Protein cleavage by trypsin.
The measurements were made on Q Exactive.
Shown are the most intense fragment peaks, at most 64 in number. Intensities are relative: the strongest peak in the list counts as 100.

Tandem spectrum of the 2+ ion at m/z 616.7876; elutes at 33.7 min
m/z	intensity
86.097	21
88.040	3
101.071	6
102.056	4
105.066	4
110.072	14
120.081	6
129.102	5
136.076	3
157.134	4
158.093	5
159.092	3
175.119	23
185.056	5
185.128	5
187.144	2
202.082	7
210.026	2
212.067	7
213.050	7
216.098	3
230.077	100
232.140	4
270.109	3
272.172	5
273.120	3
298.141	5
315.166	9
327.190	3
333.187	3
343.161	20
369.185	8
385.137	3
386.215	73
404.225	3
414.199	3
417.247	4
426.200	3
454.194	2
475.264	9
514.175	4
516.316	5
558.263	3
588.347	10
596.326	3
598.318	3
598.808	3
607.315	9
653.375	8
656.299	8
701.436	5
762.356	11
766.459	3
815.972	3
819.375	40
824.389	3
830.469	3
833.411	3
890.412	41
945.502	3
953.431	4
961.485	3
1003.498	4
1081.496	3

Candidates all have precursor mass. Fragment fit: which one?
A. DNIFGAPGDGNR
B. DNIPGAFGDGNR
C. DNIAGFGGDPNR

DNIAGFGGDPNR, choice C. b and y ions matched: 5 for A, 5 for B and 10 for C.

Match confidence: 99%
Ion assignments: immonium L/I 86.10, a1 88.04, immonium F 120.08, IA-CO internal 157.13, y1-NH3 158.09, y1 175.12, IA internal 185.13, a2 202.08, b2-H2O 212.07, b2-NH3 213.05, b2 230.08, GDP internal 270.11, a3 315.17, b3 343.16, y3-NH3 369.19, y3 386.22, b4 414.20, b5-NH3 454.19, y5 558.26, y7 762.36, y8 819.38, y9 890.41, y10 1003.50
Probably co-isolated: SAERPDPAEQLHVLER [z=3] - y3 417.25, y4 516.32, y5 653.38, b6 656.30, y6 766.46, b8 824.39, b9 953.43, b10 1081.50